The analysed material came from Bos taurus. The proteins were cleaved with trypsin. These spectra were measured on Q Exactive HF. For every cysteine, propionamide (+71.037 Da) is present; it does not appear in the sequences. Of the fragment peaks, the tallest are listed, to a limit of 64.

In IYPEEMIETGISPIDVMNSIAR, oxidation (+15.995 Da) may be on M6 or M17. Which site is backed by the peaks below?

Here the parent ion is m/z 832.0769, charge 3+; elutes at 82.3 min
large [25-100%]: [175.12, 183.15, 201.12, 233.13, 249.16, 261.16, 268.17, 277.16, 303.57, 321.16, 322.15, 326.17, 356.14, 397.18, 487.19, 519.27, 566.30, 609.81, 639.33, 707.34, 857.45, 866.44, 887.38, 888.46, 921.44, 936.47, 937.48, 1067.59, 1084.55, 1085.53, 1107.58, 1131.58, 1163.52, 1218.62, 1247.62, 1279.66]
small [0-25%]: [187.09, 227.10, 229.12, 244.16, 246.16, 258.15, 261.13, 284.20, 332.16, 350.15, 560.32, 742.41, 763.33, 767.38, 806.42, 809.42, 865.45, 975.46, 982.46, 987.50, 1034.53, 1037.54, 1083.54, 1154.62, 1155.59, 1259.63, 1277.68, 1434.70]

Assigned site M17: IYPEEMIETGISPIDVM[Oxidation]NSIAR. y10^2 at 566.30, y8 at 921.44 and y10 at 1131.58 can be matched with the modification on M17, but not with it on M6.

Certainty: 0.99
Identified fragments: 175.12 is y1 | 246.16 is y2 | 249.16 is a2 | 258.15 is int GIS | 277.16 is b2 | 326.17 is int PID | 356.14 is int PEE | 487.19 is int PEEM | 560.32 is y5 | 566.30 is y10^2 | 609.81 is y11^2 | 707.34 is y6 | 763.33 is b6 | 806.42 is y7 | 857.45 is y16-H2O^2 | 866.44 is y16^2 | 921.44 is y8 | 1034.53 is y9 | 1067.59 is y10-CH4SO | 1131.58 is y10 | 1154.62 is y11-CH4SO | 1163.52 is b10 | 1218.62 is y11 | 1247.62 is precursor^2